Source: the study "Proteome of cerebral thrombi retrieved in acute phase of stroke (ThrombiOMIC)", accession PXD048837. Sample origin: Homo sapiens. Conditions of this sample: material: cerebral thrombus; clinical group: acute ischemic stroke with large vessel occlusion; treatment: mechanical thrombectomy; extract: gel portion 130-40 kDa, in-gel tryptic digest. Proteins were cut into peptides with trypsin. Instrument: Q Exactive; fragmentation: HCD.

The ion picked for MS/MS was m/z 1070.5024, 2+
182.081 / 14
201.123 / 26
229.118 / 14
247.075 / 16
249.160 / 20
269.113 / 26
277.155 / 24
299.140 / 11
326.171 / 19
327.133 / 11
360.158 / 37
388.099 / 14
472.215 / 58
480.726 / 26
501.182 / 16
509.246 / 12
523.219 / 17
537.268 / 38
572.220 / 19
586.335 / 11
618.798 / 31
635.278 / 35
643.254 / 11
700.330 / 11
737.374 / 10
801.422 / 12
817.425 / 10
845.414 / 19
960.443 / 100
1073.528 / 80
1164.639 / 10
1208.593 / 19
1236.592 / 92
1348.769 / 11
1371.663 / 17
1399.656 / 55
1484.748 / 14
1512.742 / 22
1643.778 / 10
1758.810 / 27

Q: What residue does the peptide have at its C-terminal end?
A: Tyrosine, symbol Y.

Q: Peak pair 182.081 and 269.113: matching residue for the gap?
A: A gap of 87.032 fits serine (S), residue mass 87.032.

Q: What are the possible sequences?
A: RAEDYPIDLYYLMDLSY
Confidence: 0.99
Not ruled out: none

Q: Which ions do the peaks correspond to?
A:
mz,ion
182.081,y1
201.123,internal LS
229.118,internal ID
247.075,internal MD
249.160,internal LY-28
269.113,y2
277.155,internal LY
299.140,internal YY-28
326.171,internal PID
327.133,internal YY
360.158,internal LMD
472.215,b4
480.726,b8^2+
523.219,internal YLMD
537.268,b9^2+
618.798,b10^2+
635.278,b5
700.330,b11^2+
817.425,a7
845.414,b7
960.443,b8
1073.528,b9
1208.593,a10
1236.592,b10
1371.663,a11
1399.656,b11
1484.748,a12
1512.742,b12
1643.778,b13
1758.810,b14

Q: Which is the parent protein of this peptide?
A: Integrin beta-1 (ITGB1, P05556), residues 137 to 153.

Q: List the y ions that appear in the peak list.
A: y1 and y2.

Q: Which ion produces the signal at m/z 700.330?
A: The peak at m/z 700.330 belongs to b11^2+, i.e. the first 11 residues (RAEDYPIDLYY), charge 2+.